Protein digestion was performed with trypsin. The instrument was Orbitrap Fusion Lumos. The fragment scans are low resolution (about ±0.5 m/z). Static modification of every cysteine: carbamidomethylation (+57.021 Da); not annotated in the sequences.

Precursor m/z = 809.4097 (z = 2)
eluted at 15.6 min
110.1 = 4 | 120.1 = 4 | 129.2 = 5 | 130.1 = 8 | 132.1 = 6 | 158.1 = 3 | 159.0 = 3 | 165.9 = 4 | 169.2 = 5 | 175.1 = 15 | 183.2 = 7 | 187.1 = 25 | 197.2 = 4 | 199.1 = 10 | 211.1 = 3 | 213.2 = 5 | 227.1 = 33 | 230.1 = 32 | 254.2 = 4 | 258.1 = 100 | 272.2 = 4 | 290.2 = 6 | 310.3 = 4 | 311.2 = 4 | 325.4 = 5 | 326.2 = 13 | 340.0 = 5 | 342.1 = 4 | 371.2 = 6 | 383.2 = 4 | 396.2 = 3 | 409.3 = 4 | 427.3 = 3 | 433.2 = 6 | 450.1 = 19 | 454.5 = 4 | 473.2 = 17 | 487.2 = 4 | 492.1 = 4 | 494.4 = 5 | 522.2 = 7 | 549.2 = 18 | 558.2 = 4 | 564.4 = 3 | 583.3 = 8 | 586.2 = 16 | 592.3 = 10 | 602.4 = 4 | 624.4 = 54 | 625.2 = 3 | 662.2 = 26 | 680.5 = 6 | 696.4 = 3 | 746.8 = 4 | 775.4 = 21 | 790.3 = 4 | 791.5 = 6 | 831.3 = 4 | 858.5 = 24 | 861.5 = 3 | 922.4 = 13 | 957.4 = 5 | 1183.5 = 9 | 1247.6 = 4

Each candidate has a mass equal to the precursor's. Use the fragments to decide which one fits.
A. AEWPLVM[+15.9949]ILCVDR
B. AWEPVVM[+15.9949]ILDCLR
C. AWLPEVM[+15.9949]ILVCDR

Option C. Counting the matched b and y ions gives 7 for A, 4 for B and 13 for C.

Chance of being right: 99%
Matched peaks: 258.1 b2; 624.4 y10^2+; 230.1 a2; 662.2 y5; 775.4 y6; 450.1 y3; 549.2 y4; 175.1 y1; 922.4 y7; 290.2 y2; 371.2 b3; 1247.6 y10; 158.1 y1-NH3; 696.4 b6